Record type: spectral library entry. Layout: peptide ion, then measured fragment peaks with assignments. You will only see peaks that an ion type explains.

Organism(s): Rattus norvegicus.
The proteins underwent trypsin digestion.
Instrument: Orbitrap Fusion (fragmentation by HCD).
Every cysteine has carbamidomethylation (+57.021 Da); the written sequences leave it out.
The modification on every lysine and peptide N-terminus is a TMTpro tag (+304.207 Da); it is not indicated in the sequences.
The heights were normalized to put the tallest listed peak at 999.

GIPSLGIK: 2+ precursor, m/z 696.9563
305.214	315	whole tag
447.325	285	a2
451.319	625	y1
468.281	40	PSLGI internal
475.320	999	b2
564.404	141	y2
621.425	350	y3
659.404	100	b4
734.509	127	y4
772.488	53	b5
821.540	110	y5
829.509	63	b6
900.582	56	y6-H2O
918.594	658	y6
942.594	40	b7
Confidence in the match: near certain, 99%

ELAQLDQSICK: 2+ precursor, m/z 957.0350
305.214	363	whole tag
406.262	214	a1
434.257	999	b1
451.319	414	y1
519.345	134	a2
547.341	609	b2
590.382	46	a3
611.350	459	y2
618.378	452	b3
718.442	57	a4
724.434	134	y3
746.436	541	b4
811.466	200	y4
831.525	48	a5
859.519	123	b5
921.515	71	y5-H2O
922.497	109	y5-NH3
939.521	125	y5
974.547	331	b6
1054.551	95	y6
1102.604	70	b7
1167.633	47	y7
1171.624	117	b8-H2O
1189.637	79	b8
1278.669	51	y8-NH3
Confidence in the match: near certain, 99%

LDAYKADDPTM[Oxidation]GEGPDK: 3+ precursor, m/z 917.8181
305.214	359	whole tag
390.303	150	a1
418.298	289	b1
451.319	999	y1
533.325	661	b2
566.346	77	y2
600.367	105	b5++
604.362	204	b3
663.399	307	y3
693.400	246	b7++
720.421	671	y4
734.399	77	KADD internal
739.429	88	a4
750.912	655	b8++
767.426	168	b4
831.453	73	y5-H2O
906.485	210	y6
989.520	131	y7-CH4SO
1187.621	410	y9-CH4SO
1251.619	103	y9
1500.819	120	b8
Confidence in the match: near certain, 99%

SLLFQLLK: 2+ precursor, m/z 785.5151
120.081	337	immonium F
276.134	89	FQ internal
305.214	376	whole tag
364.251	109	a1
389.218	105	LFQ internal
392.246	776	b1
451.320	999	y1
477.335	192	a2
487.320	191	b2-H2O
505.330	784	b2
564.404	482	y2
590.419	139	a3
618.414	814	b3
677.488	274	y3
737.488	103	a4
765.483	406	b4
788.519	109	y4-NH3
865.546	90	a5
893.542	626	b5
952.615	151	y5
1006.625	273	b6
1119.709	87	b7
Confidence in the match: near certain, 99%